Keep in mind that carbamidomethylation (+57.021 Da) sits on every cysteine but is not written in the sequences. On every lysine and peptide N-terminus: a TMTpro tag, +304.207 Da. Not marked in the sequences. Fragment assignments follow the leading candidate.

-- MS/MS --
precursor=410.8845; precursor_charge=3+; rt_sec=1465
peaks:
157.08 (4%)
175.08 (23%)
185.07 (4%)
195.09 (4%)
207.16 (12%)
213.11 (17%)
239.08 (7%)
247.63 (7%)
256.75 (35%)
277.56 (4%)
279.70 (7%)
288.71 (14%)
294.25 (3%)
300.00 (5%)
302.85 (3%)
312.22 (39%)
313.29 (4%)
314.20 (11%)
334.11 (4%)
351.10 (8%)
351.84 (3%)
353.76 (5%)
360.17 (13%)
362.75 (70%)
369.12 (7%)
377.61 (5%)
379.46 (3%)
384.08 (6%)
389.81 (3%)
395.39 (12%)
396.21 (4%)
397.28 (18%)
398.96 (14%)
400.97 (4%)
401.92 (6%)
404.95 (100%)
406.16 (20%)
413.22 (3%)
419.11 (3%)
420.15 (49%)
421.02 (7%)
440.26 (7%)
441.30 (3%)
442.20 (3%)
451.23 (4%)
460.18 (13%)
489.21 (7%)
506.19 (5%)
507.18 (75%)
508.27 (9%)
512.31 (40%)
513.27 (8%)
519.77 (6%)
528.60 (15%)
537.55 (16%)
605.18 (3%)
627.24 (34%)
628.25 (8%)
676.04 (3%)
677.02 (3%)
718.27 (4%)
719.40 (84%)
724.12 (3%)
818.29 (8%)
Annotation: 175.08 = y1, 312.22 = y2, 413.22 = y3, 207.16 = y3 2+, 512.31 = y4, 256.75 = y4 2+, 627.24 = y5, 314.20 = y5 2+, 362.75 = y6 2+, 420.15 = b1, 507.18 = b2, 719.40 = b4, 360.17 = b4 2+, 818.29 = b5, 460.18 = b6 2+, 528.60 = b7 2+, 397.28 = y7-H2O 2+, 489.21 = b2-H2O, 404.95 = precursor-H2O 3+, 421.02 = b1 M+1, 508.27 = b2 M+1, 513.27 = y4 M+1, 628.25 = y5 M+1
Assignment: DSPDVTHR
Estimated probability: 99%
Not ruled out: -
Mods: only the fixed ones
Calculated monoisotopic mass: 1229.6325 Da
Cleavages seen: 7 of 7
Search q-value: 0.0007
Protein's organism: Homo sapiens

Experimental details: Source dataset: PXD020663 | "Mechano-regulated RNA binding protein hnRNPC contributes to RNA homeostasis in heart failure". Organism(s): Homo sapiens. Digested with trypsin. Which instrument and fragmentation? Orbitrap Fusion Lumos and CID. Fragments were measured at unit resolution, so match them within 0.5 m/z.